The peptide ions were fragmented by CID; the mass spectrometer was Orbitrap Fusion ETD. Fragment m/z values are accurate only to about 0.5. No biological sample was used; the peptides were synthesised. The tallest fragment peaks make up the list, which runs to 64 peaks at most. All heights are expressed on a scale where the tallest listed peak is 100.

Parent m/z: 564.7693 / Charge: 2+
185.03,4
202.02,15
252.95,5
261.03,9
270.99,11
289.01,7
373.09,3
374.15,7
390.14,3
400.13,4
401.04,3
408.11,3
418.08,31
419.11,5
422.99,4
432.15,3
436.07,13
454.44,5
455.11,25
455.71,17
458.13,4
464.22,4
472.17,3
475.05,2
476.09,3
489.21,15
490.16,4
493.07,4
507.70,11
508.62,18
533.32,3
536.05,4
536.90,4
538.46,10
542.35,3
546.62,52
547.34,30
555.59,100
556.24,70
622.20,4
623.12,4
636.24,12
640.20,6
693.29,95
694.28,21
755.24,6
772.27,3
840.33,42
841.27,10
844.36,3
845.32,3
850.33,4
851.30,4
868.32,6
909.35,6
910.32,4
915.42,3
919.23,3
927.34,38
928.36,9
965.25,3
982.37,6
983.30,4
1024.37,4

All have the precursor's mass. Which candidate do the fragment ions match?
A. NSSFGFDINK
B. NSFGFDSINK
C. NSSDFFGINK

Which one? A, NSSFGFDINK.

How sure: 99%
Assigned peaks: y3 374.15, y4 489.21, y5 636.24, y6 693.29, y7 840.33, y8 927.34, y8++ 464.22, y9++ 507.70, b2 202.02, b3 289.01, b4 436.07, b5 493.07, b6 640.20, b7 755.24, b8 868.32, b9 982.37, y4-NH3 472.17, y8-H2O 909.35, y8-H2O++ 455.11, b2-NH3 185.03, b3-H2O 270.99, b4-H2O 418.08, b5-H2O 475.05, b5-NH3 476.09, b6-H2O 622.20, b8-H2O 850.33, b8-NH3 851.30, b9-NH3 965.25, a4 408.11, y2 or a3 261.03, precursor-H2O++ 555.59, y4 M+1 490.16, y6 M+1 694.28, y7 M+1 841.27, y8 M+1 928.36, b9 M+1 983.30